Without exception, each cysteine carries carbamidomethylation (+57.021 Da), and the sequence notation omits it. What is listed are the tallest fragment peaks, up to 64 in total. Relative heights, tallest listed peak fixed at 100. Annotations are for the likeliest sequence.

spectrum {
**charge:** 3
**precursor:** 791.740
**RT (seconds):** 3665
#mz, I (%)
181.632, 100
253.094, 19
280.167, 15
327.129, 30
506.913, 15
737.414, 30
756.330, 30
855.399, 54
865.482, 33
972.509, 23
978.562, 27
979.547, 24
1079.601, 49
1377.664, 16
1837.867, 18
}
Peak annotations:
b(7) 855.399
y(10) 1079.601
y(8) 865.482
int. PDN 327.129
y(7) 737.414
b(6) 756.330
y(9) 978.562
b(2) 253.094
b(12)-H2O 1377.664
Peptide call: DHFQLDVPDNLTLQGYLLGSK
Confidence: strong
Formula: C107H165N27O34 | Explained intensity: 60% | Backbone bonds with an ion: 7 of 20 | Organism: Saccharomyces cerevisiae | Residues the ladder does not order: D1-H2, F3-D6, P8-L11, G15-K21

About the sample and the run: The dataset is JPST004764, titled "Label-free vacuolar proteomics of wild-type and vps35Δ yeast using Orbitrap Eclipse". The material is from Saccharomyces cerevisiae. Conditions of this sample: strain: BY4741; material: isolated vacuoles; genotype: wild type; time: stationary phase. Protein cleavage by trypsin. The measurements used Orbitrap Eclipse as the mass spectrometer and HCD for fragmentation.